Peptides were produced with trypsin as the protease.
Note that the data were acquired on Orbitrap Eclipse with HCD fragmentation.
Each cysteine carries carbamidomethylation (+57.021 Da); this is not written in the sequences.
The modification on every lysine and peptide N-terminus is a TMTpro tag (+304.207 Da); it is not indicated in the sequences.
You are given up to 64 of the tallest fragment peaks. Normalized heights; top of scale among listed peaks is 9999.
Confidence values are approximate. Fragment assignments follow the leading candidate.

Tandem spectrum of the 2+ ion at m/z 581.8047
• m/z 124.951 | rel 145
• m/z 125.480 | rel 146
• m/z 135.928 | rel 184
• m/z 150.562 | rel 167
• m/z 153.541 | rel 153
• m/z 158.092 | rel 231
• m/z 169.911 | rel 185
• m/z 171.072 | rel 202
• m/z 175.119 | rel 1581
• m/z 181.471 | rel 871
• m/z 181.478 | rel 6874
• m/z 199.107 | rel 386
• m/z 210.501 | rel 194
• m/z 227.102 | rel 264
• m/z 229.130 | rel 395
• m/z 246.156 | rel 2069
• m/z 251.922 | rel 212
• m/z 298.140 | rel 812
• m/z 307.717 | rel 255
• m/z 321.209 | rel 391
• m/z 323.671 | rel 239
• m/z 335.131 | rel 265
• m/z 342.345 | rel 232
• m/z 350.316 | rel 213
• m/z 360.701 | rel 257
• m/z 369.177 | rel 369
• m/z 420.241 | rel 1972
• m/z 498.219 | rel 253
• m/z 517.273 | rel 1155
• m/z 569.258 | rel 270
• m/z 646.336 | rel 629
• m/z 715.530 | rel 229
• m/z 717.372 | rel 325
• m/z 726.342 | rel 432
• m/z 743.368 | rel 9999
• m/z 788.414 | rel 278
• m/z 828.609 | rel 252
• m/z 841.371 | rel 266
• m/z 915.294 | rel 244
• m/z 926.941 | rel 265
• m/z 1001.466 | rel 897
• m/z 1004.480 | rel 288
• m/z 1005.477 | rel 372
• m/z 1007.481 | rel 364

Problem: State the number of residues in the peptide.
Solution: Peptide length = 8 residues.

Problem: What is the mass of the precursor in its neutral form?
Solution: 1161.595 Da, where the mass equals 2 times (m/z − 1.00728).

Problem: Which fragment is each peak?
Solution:
y_1 175.119
y_2 246.156
y_5 517.273
y_7 743.368
b_1 420.241
b_3 646.336
b_4 717.372
b_5 788.414
y_1-NH3 158.092
y_2-NH3 229.130
y_7-NH3 726.342
internal PE-CO 199.107
internal PE 227.102
internal PEA 298.140
internal PEAA 369.177
internal PEAAE 498.219
internal PEAAEA 569.258

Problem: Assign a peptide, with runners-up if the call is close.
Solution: DPEAAEAR
Estimated confidence: near certain

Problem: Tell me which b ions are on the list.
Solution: b1, b3, b4 and b5.

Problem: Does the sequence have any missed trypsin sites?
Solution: Zero missed sites.

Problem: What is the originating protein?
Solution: Versican core protein (VCAN, P13611, Homo sapiens), residues 1423 to 1430 (shared; other genes: 1).

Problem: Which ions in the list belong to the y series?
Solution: y1, y2, y5 and y7.